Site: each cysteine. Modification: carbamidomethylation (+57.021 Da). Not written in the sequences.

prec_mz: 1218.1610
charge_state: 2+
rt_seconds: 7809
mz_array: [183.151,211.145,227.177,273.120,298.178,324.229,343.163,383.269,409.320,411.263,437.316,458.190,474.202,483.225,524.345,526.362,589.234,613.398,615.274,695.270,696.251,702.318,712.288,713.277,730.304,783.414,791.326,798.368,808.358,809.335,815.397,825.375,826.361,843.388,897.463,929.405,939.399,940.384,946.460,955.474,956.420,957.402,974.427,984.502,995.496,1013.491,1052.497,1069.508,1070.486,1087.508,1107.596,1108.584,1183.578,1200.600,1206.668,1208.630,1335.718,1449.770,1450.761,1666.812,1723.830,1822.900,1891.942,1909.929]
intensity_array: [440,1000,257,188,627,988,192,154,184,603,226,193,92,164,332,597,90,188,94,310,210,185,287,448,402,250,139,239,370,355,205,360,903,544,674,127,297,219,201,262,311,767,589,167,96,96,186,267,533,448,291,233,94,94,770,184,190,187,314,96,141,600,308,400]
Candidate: YLLQHGANPLVEDDTGVSPLLIA, probability 90%
Calculated monoisotopic mass: 2434.2744 Da; Mass error: +13.6 ppm; Bond coverage: 10 of 22; Species: Nematostella vectensis; Neutral mass: 2434.307 Da; Specificity: one end was not made by the enzyme
Annotated peaks: int SPL 298.178, int PLL 324.229, int SPLL 411.263, int PLLI 437.316, y5 526.362, y6 613.398, b7 783.414, b8 897.463, b18-H2O(2+) 946.460, b18(2+) 955.474, b19-NH3(2+) 995.496, b10 1107.596, b21-NH3(2+) 1108.584, b11 1206.668, b12 1335.718, b13 1450.761, b15 1666.812, b16 1723.830, b17 1822.900, b18-H2O 1891.942, b18 1909.929

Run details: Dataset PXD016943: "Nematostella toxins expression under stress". The origin of the sample is Nematostella vectensis. Proteins were cut into peptides with trypsin. Note that the data were acquired on Q Exactive with HCD fragmentation.